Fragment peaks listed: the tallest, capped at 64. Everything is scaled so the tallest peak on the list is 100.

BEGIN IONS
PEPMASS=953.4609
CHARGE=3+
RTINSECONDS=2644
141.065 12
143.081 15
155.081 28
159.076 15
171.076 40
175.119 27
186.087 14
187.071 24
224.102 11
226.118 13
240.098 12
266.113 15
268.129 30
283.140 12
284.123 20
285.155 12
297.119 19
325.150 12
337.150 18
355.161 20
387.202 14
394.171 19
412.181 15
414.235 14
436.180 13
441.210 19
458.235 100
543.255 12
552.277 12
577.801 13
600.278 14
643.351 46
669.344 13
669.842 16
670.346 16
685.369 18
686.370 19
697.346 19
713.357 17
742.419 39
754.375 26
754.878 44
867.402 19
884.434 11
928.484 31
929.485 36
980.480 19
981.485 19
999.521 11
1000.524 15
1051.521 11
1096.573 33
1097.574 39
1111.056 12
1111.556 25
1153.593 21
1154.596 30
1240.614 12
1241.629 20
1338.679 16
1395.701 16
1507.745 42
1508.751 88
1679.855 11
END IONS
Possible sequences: {"GEQGPP(+15.99)GPP(+15.99)GFQGLP(+15.99)GPSGPAGEVGKPGER": "30%"}
Observed mass: 2857.361 Da
Ions assigned: 159.076 (a2) | 175.119 (y1) | 187.071 (b2) | 226.118 (internal GPA) | 266.113 (internal PGE-H2O) | 268.129 (internal GPP(+15.99)) | 283.140 (internal QGP) | 284.123 (internal PGE) | 285.155 (y5-NH3^2+) | 297.119 (b3-H2O) | 325.150 (internal GPP(+15.99)G) | 355.161 (internal P(+15.99)GPS) | 412.181 (internal EQGP) | 414.235 (internal EVGK) | 441.210 (y4-NH3) | 458.235 (y4) | 543.255 (internal PP(+15.99)GFQ) | 600.278 (internal PP(+15.99)GFQG) | 643.351 (y6) | 669.344 (y14^2+) | 669.842 (y14^2+ iso1) | 670.346 (y14^2+ iso2) | 742.419 (y7) | 754.375 (y16^2+) | 754.878 (y16^2+ iso1) | 928.484 (y9) | 929.485 (y9 iso1) | 999.521 (y10) | 1096.573 (y11) | 1097.574 (y11 iso1) | 1153.593 (y12) | 1154.596 (y12 iso1) | 1507.745 (y16)

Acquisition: Organism(s): Homo sapiens. Sample conditions: material: skin, hip; extract: insoluble ECM fraction (CNBr digest). The enzyme used for digestion was trypsin. Data acquired on LTQ Orbitrap Velos.